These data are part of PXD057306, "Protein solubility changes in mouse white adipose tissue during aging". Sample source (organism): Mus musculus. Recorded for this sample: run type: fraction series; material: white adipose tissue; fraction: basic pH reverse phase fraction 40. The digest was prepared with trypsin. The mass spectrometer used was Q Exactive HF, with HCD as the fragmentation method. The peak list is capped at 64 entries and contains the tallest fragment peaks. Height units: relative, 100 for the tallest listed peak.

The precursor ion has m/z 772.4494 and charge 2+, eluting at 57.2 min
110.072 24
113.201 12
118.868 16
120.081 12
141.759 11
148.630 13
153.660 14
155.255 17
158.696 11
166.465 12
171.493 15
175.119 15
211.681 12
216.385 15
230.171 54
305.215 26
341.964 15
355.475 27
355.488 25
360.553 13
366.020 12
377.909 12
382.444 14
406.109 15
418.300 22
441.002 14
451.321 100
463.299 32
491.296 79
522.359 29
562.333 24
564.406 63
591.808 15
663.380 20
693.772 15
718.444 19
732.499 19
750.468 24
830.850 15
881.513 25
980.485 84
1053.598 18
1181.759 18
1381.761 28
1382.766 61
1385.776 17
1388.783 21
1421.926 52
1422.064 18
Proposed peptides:
#1 (+304.21)-WATMADLK(+304.21) (confidence 0.99)
Calculated monoisotopic mass: 1542.8725 Da; Error: +7.6 ppm; Intensity explained: 40%; Bond coverage: 6 of 7; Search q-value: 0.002; Protein match: Kinesin-like protein KIF1C (Kif1c, O35071); Taxon: Mus musculus; Stretches of unproven order: A5-D6
What each peak is: 305.215: tag ion, 451.321: y1, 463.299: a1, 491.296: b1, 562.333: b2, 564.406: y2, 663.380: b3, 750.468: y4, 881.513: y5, 980.485: b6, 1053.598: y7